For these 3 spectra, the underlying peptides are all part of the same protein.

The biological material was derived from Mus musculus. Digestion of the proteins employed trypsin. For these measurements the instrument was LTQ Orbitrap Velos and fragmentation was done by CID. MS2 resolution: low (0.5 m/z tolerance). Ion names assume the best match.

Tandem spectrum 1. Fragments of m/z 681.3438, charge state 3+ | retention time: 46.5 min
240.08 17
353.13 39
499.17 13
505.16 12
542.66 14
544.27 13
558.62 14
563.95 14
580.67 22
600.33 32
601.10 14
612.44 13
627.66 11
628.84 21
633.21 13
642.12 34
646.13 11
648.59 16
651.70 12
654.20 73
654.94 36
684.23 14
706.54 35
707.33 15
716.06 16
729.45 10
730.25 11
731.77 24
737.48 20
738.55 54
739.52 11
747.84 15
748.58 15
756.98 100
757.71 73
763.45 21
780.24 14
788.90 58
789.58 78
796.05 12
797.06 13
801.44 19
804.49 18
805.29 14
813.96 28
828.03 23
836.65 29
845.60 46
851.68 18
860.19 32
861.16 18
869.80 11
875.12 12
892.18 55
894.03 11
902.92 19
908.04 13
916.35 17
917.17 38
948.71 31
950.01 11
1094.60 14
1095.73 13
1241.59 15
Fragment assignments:
801.44: y6
738.55: y11^2
788.90: y12^2 +T
845.60: y13^2 +L
240.08: b2 +[-17.0265]-QQ
353.13: b3 +L
1094.60: b9
1241.59: b10 +F
763.45: b12^2 +HM[+15.9949]
828.03: b13^2 +E
892.18: b14^2 +Q
612.44: b10-18^2
948.71: b15^2 or y7
Proposed peptide: [-17.0265]-QQLLTERQNFHM[+15.9949]EQLK
Reliability: 98%

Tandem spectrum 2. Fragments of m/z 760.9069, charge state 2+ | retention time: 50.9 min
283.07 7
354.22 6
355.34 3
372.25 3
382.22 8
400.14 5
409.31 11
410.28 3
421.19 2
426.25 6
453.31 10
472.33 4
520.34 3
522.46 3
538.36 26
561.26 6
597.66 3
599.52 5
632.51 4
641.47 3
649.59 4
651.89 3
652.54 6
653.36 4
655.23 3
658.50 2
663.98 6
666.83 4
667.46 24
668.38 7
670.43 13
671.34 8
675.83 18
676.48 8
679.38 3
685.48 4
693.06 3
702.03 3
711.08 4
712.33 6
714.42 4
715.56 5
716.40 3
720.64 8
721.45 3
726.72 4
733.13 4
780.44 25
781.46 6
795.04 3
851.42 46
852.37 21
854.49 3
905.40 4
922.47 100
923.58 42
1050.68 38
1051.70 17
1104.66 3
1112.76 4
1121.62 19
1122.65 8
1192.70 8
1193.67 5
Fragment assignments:
409.31: y3 +FSR
538.36: y4 +E
667.46: y5 +E
780.44: y6 +L
851.42: y7 +A
426.25: y7^2
922.47: y8 +A
1050.68: y9 +K
1121.62: y10 +A
1192.70: y11 +A
632.51: y12^2 +A
675.83: y13^2 +S
599.52: b7
670.43: b8 +A
854.49: b10 +AL
1112.76: b12 +EE
520.34: y4-18
905.40: y8-17
1104.66: y10-17
382.22: b5-18
453.31: b6-18
372.25: a5
410.28: y3 13C
668.38: y5 13C
781.46: y6 13C
852.37: y7 13C
923.58: y8 13C
1051.70: y9 13C
1122.65: y10 13C
1193.67: y11 13C
Proposed peptide: VASAAAKAALEEFSR
Reliability: 99%

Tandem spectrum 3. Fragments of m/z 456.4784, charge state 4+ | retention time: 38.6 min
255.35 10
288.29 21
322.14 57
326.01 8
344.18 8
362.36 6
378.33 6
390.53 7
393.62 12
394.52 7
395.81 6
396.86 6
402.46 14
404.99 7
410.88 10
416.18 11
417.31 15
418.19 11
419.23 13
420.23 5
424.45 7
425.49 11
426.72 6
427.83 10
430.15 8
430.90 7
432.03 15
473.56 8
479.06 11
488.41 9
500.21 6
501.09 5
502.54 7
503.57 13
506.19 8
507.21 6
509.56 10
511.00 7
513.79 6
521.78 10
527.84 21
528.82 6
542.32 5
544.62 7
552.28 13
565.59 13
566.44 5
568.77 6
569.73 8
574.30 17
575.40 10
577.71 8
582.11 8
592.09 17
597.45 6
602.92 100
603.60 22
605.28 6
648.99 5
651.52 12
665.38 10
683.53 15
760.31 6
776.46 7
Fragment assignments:
288.29: y2 +LR
417.31: y3 +E
488.41: y4 +A
651.52: y5 +Y
511.00: y8^2 +QLK
648.99: y10^2 +M[+15.9949]E
402.46: b6^2
Proposed peptide: QNFHM[+15.9949]EQLKYAELR
Reliability: 98%

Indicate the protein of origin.
SWI/SNF complex subunit SMARCC1 (Smarcc1, P97496).

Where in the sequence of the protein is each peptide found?
VASAAAKAALEEFSR (709-723), QQLLTERQNFHMEQLK (932-947), QNFHMEQLKYAELR (939-952).

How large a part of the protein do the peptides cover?
3%, that is 36 of 1104 residues.